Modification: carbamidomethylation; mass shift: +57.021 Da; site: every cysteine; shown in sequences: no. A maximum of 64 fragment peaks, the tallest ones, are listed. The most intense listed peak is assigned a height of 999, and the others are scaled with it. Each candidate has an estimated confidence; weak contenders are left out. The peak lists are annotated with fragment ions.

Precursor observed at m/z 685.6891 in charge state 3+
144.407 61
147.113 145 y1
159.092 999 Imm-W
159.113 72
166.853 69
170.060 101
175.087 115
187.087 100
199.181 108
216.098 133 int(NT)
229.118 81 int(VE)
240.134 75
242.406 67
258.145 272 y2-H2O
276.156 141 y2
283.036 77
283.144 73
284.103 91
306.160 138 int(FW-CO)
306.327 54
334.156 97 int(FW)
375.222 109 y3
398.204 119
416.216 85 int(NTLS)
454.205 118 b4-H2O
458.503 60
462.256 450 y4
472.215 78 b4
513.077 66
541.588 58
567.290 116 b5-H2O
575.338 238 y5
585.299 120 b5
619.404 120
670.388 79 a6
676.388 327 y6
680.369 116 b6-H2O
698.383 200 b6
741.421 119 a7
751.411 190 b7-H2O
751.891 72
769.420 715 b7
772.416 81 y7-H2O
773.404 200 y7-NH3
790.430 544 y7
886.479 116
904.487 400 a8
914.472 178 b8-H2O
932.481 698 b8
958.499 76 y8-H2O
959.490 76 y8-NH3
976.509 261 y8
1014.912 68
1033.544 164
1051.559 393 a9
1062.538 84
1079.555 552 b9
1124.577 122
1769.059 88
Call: EADRLLAYFWNTLSVEK [0.99]
Modifications: none | Elemental formula: C95H143N23O28 | Mass error: -0.9 ppm | Cleavages seen: 13 of 16 | Protein: Cytochrome P450 family 8 subfamily B member 1, tandem duplicate 3 (CYP8B1, A0A671Y8T3) | Residues the ladder does not order: E1-R4

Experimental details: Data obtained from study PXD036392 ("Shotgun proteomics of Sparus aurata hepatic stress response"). Source organism: Sparus aurata. The sample: material: liver; trial: overcrowding; time: 54 days. The digestion used trypsin. The data come from Q Exactive.